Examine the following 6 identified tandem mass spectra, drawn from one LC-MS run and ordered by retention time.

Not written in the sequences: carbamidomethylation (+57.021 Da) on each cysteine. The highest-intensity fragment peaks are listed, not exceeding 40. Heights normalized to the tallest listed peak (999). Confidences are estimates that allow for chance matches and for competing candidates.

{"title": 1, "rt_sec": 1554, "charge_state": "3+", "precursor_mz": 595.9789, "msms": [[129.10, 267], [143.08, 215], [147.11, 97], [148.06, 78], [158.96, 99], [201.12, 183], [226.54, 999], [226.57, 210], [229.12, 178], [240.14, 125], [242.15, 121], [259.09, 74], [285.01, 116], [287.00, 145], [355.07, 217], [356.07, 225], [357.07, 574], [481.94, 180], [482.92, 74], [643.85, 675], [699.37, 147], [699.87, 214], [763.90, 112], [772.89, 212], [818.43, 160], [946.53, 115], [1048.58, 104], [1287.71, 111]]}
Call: AAVEEPAATKEVTVGGEK
Probability correct: 90%
Modifications: none
Molecular formula: C76H128N20O29
Monoisotopic mass: 1784.9156 Da
Precursor error: -0.4 ppm
Intensity explained: 39%
Stretches of unproven order: P6-T9, E11-E17
Peak assignments:
* 643.85 = y(13)++
* 129.10 = y(1)-H2O
* 143.08 = b(2)
* 699.87 = y(14)-H2O++ isotope
* 772.89 = y(15)++
* 818.43 = y(8)
* 699.37 = y(14)-H2O++
* 240.14 = int PAA
* 242.15 = b(3)
* 946.53 = y(9)
* 147.11 = y(1)

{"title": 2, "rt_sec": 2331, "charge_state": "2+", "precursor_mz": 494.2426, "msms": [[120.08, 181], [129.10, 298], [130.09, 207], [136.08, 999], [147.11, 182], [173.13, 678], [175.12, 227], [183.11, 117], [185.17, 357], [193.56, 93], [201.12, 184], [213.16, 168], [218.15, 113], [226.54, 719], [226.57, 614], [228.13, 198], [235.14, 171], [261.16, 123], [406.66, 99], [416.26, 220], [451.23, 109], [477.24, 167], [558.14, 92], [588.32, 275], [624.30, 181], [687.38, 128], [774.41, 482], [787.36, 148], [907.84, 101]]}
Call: SLYFTDGGK
Probability correct: 99%
Modifications: none
Molecular formula: C45H66N10O15
Monoisotopic mass: 986.4709 Da
Precursor error: -0.3 ppm
Intensity explained: 45%
Stretches of unproven order: S1-L2, T5-D6
Peak assignments:
* 136.08 = imm Y
* 173.13 = a(2)
* 129.10 = y(1)-H2O
* 130.09 = y(1)-NH3
* 201.12 = b(2)
* 147.11 = y(1)
* 624.30 = y(6)
* 120.08 = imm F
* 477.24 = y(5)
* 787.36 = y(7)
* 261.16 = y(3)
* 183.11 = b(2)-H2O

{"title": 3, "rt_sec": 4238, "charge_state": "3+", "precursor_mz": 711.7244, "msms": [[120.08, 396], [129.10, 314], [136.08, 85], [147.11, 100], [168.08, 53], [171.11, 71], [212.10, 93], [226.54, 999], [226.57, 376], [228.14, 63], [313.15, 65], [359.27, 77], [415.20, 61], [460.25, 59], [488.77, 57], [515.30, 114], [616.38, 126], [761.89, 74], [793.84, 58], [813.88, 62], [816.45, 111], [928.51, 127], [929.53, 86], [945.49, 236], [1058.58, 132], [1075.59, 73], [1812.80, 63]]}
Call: KIFVQPNTFIENDEVVLK
Probability correct: 90%
Modifications: none
Molecular formula: C99H157N23O29
Monoisotopic mass: 2132.1518 Da
Precursor error: -0.2 ppm
Intensity explained: 43%
Stretches of unproven order: K1-Q5, P6-T8, N12-V15, V16-L17
Peak assignments:
* 120.08 = imm F
* 129.10 = y(1)-H2O
* 945.49 = y(8)
* 1058.58 = y(9)
* 928.51 = b(8)
* 616.38 = b(5)
* 816.45 = y(7)
* 147.11 = y(1)
* 359.27 = y(3)
* 1075.59 = b(9)
* 313.15 = int PNT

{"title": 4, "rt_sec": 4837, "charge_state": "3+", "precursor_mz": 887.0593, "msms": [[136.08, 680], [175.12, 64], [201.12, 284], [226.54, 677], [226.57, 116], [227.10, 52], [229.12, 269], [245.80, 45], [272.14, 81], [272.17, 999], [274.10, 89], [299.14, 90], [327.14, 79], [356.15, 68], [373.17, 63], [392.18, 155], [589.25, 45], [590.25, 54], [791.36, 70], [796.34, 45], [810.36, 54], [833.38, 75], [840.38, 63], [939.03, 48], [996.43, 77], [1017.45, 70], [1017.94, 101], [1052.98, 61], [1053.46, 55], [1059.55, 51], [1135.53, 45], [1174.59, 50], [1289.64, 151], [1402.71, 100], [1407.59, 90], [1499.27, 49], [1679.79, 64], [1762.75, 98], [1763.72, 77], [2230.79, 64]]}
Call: DLYYAPEEPHGYIDYPFSDDPR
Probability correct: 90%
Modifications: none
Molecular formula: C123H163N27O40
Monoisotopic mass: 2658.1551 Da
Precursor error: +0.4 ppm
Intensity explained: 59%
Stretches of unproven order: D1-L2, P6-P9, H10-D14, P16-F17, S18-D20
Peak assignments:
* 272.17 = y(2)
* 136.08 = imm Y
* 201.12 = a(2)
* 229.12 = b(2)
* 392.18 = b(3)
* 1017.94 = y(17)++ isotope
* 299.14 = int YY-CO
* 327.14 = int YY
* 996.43 = y(8)
* 833.38 = y(7)
* 791.36 = y(13)++
* 1017.45 = y(17)++
* 356.15 = int PEE
* 175.12 = y(1)
* 1052.98 = y(18)++
* 227.10 = int PE
* 589.25 = y(5)

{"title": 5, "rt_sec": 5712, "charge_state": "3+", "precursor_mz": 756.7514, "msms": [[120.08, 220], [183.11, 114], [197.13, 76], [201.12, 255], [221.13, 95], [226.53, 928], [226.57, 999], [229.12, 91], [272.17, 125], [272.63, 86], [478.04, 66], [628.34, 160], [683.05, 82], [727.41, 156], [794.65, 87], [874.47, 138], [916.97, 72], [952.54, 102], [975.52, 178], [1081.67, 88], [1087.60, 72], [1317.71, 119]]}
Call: EVPVLYHITGAITFVNEIPR
Probability correct: 90%
Modifications: none
Molecular formula: C106H166N26O29
Monoisotopic mass: 2267.2314 Da
Precursor error: +0.4 ppm
Intensity explained: 33%
Stretches of unproven order: E1-V2, P3-I8, T9-I12, N16-I18, P19-R20
Peak assignments:
* 201.12 = a(2)
* 120.08 = imm F
* 975.52 = y(8)
* 628.34 = y(5)
* 727.41 = y(6)
* 874.47 = y(7)
* 272.17 = y(2)
* 1317.71 = y(12)
* 229.12 = b(2)

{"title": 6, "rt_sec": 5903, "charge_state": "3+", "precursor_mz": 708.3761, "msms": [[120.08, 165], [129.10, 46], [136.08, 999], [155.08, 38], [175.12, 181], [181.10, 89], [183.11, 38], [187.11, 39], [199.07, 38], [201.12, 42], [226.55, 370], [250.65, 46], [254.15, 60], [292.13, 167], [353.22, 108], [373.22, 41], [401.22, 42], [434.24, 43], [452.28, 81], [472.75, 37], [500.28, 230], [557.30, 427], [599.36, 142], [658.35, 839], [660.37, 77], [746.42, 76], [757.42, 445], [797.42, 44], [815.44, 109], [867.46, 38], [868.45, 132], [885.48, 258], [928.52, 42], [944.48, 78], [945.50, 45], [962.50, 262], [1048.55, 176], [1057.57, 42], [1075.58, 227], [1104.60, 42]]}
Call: FPGVVVFSEIYQVTGPVER
Probability correct: 99%
Modifications: none
Molecular formula: C100H151N23O28
Monoisotopic mass: 2122.1099 Da
Precursor error: -1.6 ppm
Intensity explained: 85%
Stretches of unproven order: F1-V4, S8-E9, P16-E18
Peak assignments:
* 136.08 = imm Y
* 658.35 = y(6)
* 757.42 = y(7)
* 557.30 = y(5)
* 962.50 = b(9)
* 885.48 = y(8)
* 500.28 = b(5)
* 1075.58 = b(10)
* 175.12 = y(1)
* 1048.55 = y(9)
* 292.13 = int YQ
* 120.08 = imm F
* 599.36 = b(6)
* 868.45 = y(8)-NH3
* 815.44 = b(8)-H2O
* 353.22 = int PGVV
* 944.48 = b(9)-H2O
* 746.42 = b(7)
* 254.15 = int PGV
* 250.65 = y(4)++
* 434.24 = y(8)-H2O++
* 1057.57 = b(10)-H2O
* 201.12 = int VT
* 401.22 = b(4)
* 373.22 = a(4)
* 183.11 = int VT-H2O
* 155.08 = int PG

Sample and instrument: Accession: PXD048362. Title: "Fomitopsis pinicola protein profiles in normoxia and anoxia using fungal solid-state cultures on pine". The analysed material came from Fomitopsis pinicola. The peptides result from digestion with trypsin. Instrument: Orbitrap Exploris 480.